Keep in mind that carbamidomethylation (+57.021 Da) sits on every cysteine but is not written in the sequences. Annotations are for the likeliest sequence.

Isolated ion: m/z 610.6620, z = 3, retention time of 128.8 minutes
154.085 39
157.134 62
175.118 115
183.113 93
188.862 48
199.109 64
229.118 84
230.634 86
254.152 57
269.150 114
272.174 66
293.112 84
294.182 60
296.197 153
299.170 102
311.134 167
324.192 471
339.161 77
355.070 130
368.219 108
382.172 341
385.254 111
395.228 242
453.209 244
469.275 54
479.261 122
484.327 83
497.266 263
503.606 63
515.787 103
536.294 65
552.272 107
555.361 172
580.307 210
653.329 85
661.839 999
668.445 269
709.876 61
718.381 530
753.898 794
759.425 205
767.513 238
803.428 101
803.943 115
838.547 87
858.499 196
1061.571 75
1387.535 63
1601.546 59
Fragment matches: 175.118 is y1 | 230.634 is y3++ | 515.787 is y8++ | 580.307 is y9++ | 661.839 is y10++ | 718.381 is y11++ | 753.898 is y12++ | 803.428 is y13++ | 324.192 is b3 | 395.228 is b4 | 653.329 is y10-NH3++ | 709.876 is y11-NH3++ | 296.197 is a3 | 229.118 is EV internal | 293.112 is YE internal
Candidates, best first:
1. (pyro)-QLVAIYEVLKDDERR, probability 99%
Elemental formula: C81H132N22O26
Precursor mass error: -2.3 ppm
Protein match: DnaJ homolog subfamily C member 1 (DNAJC1, Q96KC8)
Taxon: Homo sapiens
Neutral mass: 1828.964 Da
Order not shown by the fragments: Q1-L2, V8-D12, E13-R14

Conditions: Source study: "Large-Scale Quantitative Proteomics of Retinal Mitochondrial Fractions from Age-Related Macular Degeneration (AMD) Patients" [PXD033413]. The sample comes from Homo sapiens. Experimental condition: material: retinal pigment epithelium, organelle-enriched fraction; clinical group: no AMD (Minnesota Grading System stage 1). Digestion enzyme: trypsin. The measurements were made on Orbitrap Fusion Lumos.